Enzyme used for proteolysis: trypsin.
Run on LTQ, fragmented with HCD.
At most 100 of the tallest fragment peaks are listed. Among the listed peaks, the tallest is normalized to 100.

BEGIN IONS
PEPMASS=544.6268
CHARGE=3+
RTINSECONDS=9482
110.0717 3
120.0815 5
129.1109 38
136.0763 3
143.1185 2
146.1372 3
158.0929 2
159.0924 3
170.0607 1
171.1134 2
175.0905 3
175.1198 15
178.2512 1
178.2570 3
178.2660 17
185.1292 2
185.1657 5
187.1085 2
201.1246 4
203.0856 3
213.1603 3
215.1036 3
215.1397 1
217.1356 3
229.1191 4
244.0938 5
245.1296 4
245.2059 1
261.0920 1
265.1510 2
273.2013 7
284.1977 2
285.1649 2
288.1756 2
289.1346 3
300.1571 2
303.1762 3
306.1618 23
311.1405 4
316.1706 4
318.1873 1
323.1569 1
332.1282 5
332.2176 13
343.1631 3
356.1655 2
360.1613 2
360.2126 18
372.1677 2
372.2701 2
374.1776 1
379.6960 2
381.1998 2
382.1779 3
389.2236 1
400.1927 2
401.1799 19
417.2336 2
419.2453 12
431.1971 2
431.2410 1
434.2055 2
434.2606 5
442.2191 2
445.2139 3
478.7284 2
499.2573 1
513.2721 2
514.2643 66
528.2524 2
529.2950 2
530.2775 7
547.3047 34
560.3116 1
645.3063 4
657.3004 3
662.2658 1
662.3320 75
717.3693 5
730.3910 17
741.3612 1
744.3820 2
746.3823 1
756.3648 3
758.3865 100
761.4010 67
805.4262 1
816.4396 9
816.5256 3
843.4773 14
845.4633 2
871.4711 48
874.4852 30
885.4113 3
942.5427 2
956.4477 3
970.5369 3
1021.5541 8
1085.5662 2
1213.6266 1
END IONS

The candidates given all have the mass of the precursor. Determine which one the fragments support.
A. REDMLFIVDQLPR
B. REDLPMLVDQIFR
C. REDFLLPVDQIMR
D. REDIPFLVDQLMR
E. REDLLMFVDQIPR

It is D, REDIPFLVDQLMR. Counting the matched b and y ions gives 4 for A, 6 for B, 12 for C, 17 for D and 6 for E.

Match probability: 99%
Fragment annotation:
120.08 immonium F
158.09 y1-NH3
175.12 y1
185.17 internal LV-CO
187.11 internal VD-CO
201.12 internal DI-CO
213.16 internal LV
215.10 internal VD
217.14 internal PF-CO
229.12 internal DI
244.09 internal DQ
245.13 internal PF
289.13 y2-NH3
306.16 y2
323.16 y5-NH3²⁺
343.16 internal VDQ
379.70 b6²⁺
381.20 y6²⁺
401.18 b3
419.25 y3
514.26 b4
529.30 y4-H2O
530.28 y4-NH3
547.30 y4
645.31 y5-NH3
662.33 y5
730.39 a6
741.36 b6-NH3
758.39 b6
761.40 y6
816.44 precursor²⁺
843.48 a7
871.47 b7
874.49 y7
942.54 a8
970.54 b8
1021.55 y8
1085.57 b9
1213.63 b10